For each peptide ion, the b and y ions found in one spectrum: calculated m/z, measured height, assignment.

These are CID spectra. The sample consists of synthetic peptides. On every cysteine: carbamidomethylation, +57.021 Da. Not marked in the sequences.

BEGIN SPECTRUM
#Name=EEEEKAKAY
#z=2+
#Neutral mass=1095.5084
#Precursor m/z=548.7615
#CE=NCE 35
n, 质荷比, 相对强度, 归属
1, 182.081, 39, y1
2, 253.118, 82, y2
3, 259.092, 24, b2
4, 355.198, 16, y6++
5, 381.213, 55, y3
6, 388.135, 4, b3
7, 419.719, 24, y7++
8, 422.706, 12, b7++
9, 452.250, 43, y4
10, 458.225, 100, b8++
11, 484.240, 71, y8++
12, 517.178, 25, b4
13, 580.345, 45, y5
14, 645.273, 12, b5
15, 709.388, 39, y6
16, 716.310, 24, b6
17, 838.430, 65, y7
18, 844.405, 67, b7
19, 915.442, 27, b8
END SPECTRUM

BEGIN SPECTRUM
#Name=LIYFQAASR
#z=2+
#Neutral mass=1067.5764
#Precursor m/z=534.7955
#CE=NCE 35
n, 质荷比, 相对强度, 归属
1, 175.119, 1, y1
2, 227.175, 25, b2
3, 262.151, 8, y2
4, 333.188, 7, y3
5, 390.239, 12, b3
6, 404.225, 13, y4
7, 421.711, 28, y7++
8, 478.253, 4, y8++
9, 665.366, 5, b5
10, 679.352, 24, y6
11, 736.403, 4, b6
12, 807.440, 5, b7
13, 842.416, 100, y7
14, 894.472, 2, b8
15, 955.500, 1, y8
END SPECTRUM

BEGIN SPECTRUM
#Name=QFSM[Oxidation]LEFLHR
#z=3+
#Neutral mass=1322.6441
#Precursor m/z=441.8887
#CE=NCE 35
n, 质荷比, 相对强度, 归属
1, 286.669, 56, y4++
2, 312.178, 33, y2
3, 351.190, 56, y5++
4, 407.732, 100, y6++
5, 425.262, 33, y3
6, 481.250, 33, y7++
7, 524.766, 78, y8++
8, 572.330, 44, y4
END SPECTRUM

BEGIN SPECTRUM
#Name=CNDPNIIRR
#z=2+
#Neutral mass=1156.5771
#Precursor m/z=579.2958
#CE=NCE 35
n, 质荷比, 相对强度, 归属
1, 175.119, 1, y1
2, 384.746, 100, y6++
3, 390.108, 3, b3
4, 557.388, 4, y4
5, 768.484, 4, y6
6, 983.473, 2, b8
END SPECTRUM

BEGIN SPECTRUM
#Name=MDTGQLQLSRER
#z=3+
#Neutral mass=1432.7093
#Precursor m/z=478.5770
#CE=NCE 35
n, 质荷比, 相对强度, 归属
1, 175.119, 2, y1
2, 247.075, 18, b2
3, 274.151, 1, y4++
4, 330.693, 3, y5++
5, 348.122, 4, b3
6, 394.722, 5, y6++
7, 451.264, 18, y7++
8, 460.263, 3, y3
9, 515.294, 6, y8++
10, 543.804, 39, y9++
11, 594.328, 86, y10++
12, 630.306, 1, b11++
13, 651.842, 100, y11++
END SPECTRUM

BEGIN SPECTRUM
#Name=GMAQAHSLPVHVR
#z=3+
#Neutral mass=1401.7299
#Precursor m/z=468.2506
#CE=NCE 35
n, 质荷比, 相对强度, 归属
1, 175.119, 4, y1
2, 189.069, 5, b2
3, 206.127, 2, y3++
4, 255.661, 1, y4++
5, 260.106, 2, b3
6, 274.187, 4, y2
7, 304.187, 13, y5++
8, 342.150, 2, b7++
9, 360.729, 32, y6++
10, 388.165, 2, b4
11, 398.692, 7, b8++
12, 404.245, 4, y7++
13, 411.246, 15, y3
14, 447.219, 16, b9++
15, 459.202, 95, b5
16, 472.775, 2, y8++
17, 496.753, 3, b10++
18, 508.293, 11, y9++
19, 510.315, 3, y4
20, 565.282, 6, b11++
21, 572.323, 12, y10++
22, 596.261, 6, b6
23, 607.367, 100, y5
24, 614.816, 4, b12++
25, 673.362, 1, y12++
26, 720.452, 21, y6
27, 796.377, 6, b8
28, 807.484, 2, y7
29, 992.498, 1, b10
END SPECTRUM

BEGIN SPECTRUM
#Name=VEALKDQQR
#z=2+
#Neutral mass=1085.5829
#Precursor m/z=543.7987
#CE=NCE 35
n, 质荷比, 相对强度, 归属
1, 175.119, 3, y1
2, 229.118, 18, b2
3, 300.155, 29, b3
4, 303.178, 3, y2
5, 337.683, 12, y5++
6, 392.714, 2, b7++
7, 394.225, 10, y6++
8, 413.239, 20, b4
9, 429.743, 100, y7++
10, 431.236, 50, y3
11, 456.743, 6, b8++
12, 494.265, 64, y8++
13, 546.263, 3, y4
14, 656.361, 22, b6
15, 674.358, 46, y5
16, 784.420, 2, b7
17, 787.442, 17, y6
18, 858.479, 24, y7
19, 912.479, 5, b8
END SPECTRUM

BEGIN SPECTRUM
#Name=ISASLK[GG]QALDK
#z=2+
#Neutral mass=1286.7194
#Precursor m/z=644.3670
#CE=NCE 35
n, 质荷比, 相对强度, 归属
1, 201.123, 5, b2
2, 262.140, 28, y2
3, 272.160, 2, b3
4, 357.711, 3, b6++
5, 359.193, 8, b4
6, 375.224, 24, y3
7, 408.732, 4, y6++
8, 446.261, 27, y4
9, 457.259, 5, b8++
10, 465.274, 9, y7++
11, 472.277, 10, b5
12, 508.790, 30, y8++
13, 513.801, 5, b9++
14, 544.309, 84, y9++
15, 571.314, 4, b10++
16, 574.320, 47, y5
17, 587.825, 100, y10++
18, 714.414, 31, b6
19, 816.457, 73, y6
20, 842.473, 14, b7
21, 913.510, 25, b8
22, 929.541, 26, y7
23, 1016.573, 37, y8
24, 1026.594, 46, b9
25, 1087.611, 22, y9
26, 1141.621, 22, b10
27, 1174.643, 7, y10
END SPECTRUM

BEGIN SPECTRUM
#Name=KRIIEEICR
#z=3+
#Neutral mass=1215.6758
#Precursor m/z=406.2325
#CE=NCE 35
n, 质荷比, 相对强度, 归属
1, 168.078, 1, y2++
2, 175.119, 20, y1
3, 199.647, 5, b3++
4, 224.620, 19, y3++
5, 256.189, 5, b4++
6, 285.203, 2, b2
7, 289.142, 5, y4++
8, 320.711, 10, b5++
9, 335.150, 100, y2
10, 353.663, 8, y5++
11, 385.232, 29, b6++
12, 398.287, 4, b3
13, 410.205, 1, y6++
14, 441.774, 7, b7++
15, 448.234, 85, y3
16, 466.747, 5, y7++
17, 511.371, 7, b4
18, 521.789, 3, b8++
19, 544.798, 20, y8++
20, 577.276, 77, y4
21, 640.414, 5, b5
22, 706.319, 26, y5
23, 769.457, 4, b6
END SPECTRUM

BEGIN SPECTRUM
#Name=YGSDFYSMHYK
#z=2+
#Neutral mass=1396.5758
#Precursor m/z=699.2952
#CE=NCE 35
n, 质荷比, 相对强度, 归属
1, 221.092, 7, b2
2, 308.124, 6, b3
3, 310.176, 18, y2
4, 423.151, 23, b4
5, 447.235, 17, y3
6, 488.223, 8, y7++
7, 545.737, 10, y8++
8, 570.219, 15, b5
9, 578.276, 19, y4
10, 589.253, 50, y9++
11, 617.763, 46, y10++
12, 626.242, 1, b10++
13, 665.308, 76, y5
14, 733.283, 7, b6
15, 820.315, 2, b7
16, 828.371, 100, y6
17, 951.355, 4, b8
18, 975.439, 64, y7
19, 1088.414, 28, b9
20, 1090.466, 23, y8
21, 1177.498, 15, y9
22, 1234.520, 12, y10
23, 1251.478, 14, b10
END SPECTRUM

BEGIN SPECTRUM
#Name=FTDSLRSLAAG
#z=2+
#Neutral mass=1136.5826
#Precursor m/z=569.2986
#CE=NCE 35
n, 质荷比, 相对强度, 归属
1, 218.114, 6, y3
2, 249.123, 7, b2
3, 364.150, 5, b3
4, 418.230, 2, y5
5, 445.241, 2, y9++
6, 451.182, 4, b4
7, 460.745, 3, b8++
8, 495.764, 2, y10++
9, 496.264, 26, b9++
10, 531.783, 100, b10++
11, 574.331, 9, y6
12, 687.415, 6, y7
13, 720.367, 11, b6
14, 774.447, 9, y8
15, 807.400, 3, b7
16, 889.474, 25, y9
17, 920.484, 36, b8
18, 990.521, 3, y10
19, 991.521, 43, b9
END SPECTRUM

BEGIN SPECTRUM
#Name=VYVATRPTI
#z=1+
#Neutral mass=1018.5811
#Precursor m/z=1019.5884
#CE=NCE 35
n, 质荷比, 相对强度, 归属
1, 330.202, 8, y3
2, 362.207, 10, b3
3, 433.245, 7, b4
4, 486.303, 4, y4
5, 534.292, 5, b5
6, 587.351, 4, y5
7, 658.388, 5, y6
8, 690.393, 100, b6
9, 757.457, 5, y7
10, 787.446, 2, b7
11, 888.494, 15, b8
12, 920.520, 2, y8
END SPECTRUM

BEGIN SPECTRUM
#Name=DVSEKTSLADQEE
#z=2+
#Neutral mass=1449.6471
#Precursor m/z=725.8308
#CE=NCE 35
n, 质荷比, 相对强度, 归属
1, 215.103, 2, b2
2, 277.103, 9, y2
3, 302.135, 2, b3
4, 374.180, 2, b7++
5, 405.162, 10, y3
6, 431.177, 7, b4
7, 520.189, 56, y4
8, 523.754, 2, b10++
9, 559.272, 9, b5
10, 575.267, 3, y10++
11, 587.783, 6, b11++
12, 591.226, 56, y5
13, 618.783, 75, y11++
14, 652.304, 85, b12++
15, 660.320, 19, b6
16, 668.317, 6, y12++
17, 704.310, 23, y6
18, 747.352, 16, b7
19, 791.342, 15, y7
20, 860.436, 73, b8
21, 892.389, 19, y8
22, 931.473, 100, b9
23, 1020.484, 12, y9
24, 1046.500, 35, b10
25, 1149.527, 7, y10
26, 1174.559, 27, b11
27, 1236.559, 15, y11
28, 1303.601, 7, b12
END SPECTRUM

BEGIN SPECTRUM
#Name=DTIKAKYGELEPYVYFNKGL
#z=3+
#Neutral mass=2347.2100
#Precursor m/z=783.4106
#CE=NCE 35
n, 质荷比, 相对强度, 归属
1, 317.218, 7, y3
2, 329.200, 2, b6++
3, 330.166, 5, b3
4, 371.200, 3, y6++
5, 410.732, 3, b7++
6, 420.734, 2, y7++
7, 431.261, 10, y4
8, 439.243, 3, b8++
9, 458.261, 7, b4
10, 502.266, 3, y8++
11, 503.764, 6, b9++
12, 529.298, 12, b5
13, 550.792, 41, y9++
14, 560.306, 10, b10++
15, 578.330, 23, y5
16, 615.314, 19, y10++
17, 624.827, 46, b11++
18, 657.393, 9, b6
19, 671.856, 11, y11++
20, 673.354, 21, b12++
21, 736.377, 10, y12++
22, 741.393, 66, y6
23, 754.885, 22, b13++
24, 764.888, 18, y13++
25, 804.419, 36, b14++
26, 820.456, 7, b7
27, 840.461, 33, y7
28, 846.419, 9, y14++
29, 877.478, 12, b8
30, 885.951, 26, b15++
31, 910.467, 10, y15++
32, 945.985, 28, y16++
33, 959.485, 35, b16++
34, 1003.525, 18, y8
35, 1006.520, 12, b9
36, 1010.033, 14, y17++
37, 1016.507, 43, b17++
38, 1066.575, 10, y18++
39, 1080.554, 20, b18++
40, 1100.578, 100, y9
41, 1109.065, 15, b19++
42, 1117.099, 6, y19++
43, 1119.604, 13, b10
44, 1229.620, 9, y10
45, 1248.647, 52, b11
46, 1342.704, 2, y11
END SPECTRUM